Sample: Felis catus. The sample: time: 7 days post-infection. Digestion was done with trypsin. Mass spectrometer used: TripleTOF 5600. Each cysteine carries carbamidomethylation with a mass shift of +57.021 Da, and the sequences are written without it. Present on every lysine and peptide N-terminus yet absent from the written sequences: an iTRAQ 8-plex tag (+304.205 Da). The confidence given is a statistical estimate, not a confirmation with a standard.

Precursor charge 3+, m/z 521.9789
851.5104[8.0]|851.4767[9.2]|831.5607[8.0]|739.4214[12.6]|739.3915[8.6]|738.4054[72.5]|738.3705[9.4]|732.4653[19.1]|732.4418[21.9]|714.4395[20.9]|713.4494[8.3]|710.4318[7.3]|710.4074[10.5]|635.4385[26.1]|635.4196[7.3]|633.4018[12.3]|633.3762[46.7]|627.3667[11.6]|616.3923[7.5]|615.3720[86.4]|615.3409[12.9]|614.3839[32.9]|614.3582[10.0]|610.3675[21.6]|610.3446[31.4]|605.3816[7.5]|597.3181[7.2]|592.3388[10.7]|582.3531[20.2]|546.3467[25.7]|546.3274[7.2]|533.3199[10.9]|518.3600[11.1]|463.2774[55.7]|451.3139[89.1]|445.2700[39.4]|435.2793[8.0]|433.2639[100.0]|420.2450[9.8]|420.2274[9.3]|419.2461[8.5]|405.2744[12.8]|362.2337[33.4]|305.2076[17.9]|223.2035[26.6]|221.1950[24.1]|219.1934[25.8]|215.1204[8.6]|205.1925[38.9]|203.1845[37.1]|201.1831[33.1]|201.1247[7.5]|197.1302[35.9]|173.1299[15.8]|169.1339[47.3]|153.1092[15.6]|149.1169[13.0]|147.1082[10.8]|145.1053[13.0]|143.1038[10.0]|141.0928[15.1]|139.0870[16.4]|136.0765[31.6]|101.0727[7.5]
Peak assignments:
136.0765,immonium Y
362.2337,b1
435.2793,a2
445.2700,b2-H2O
451.3139,y1
463.2774,b2
582.3531,a3
592.3388,b3-H2O
610.3446,b3
614.3839,y2
710.4074,a4
713.4494,y3
738.4054,b4
851.4767,b5
Peptide: GTFQIVYK (prob. 99%)
Modified residues: only the fixed ones; Monoisotopic mass: 1562.9282 Da; Error: -8.5 ppm; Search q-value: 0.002; Protein: THUMP domain-containing protein (THUMPD1, A0ABI7YZD9); Protein positions: 194-201; Residues whose order the peaks leave open: none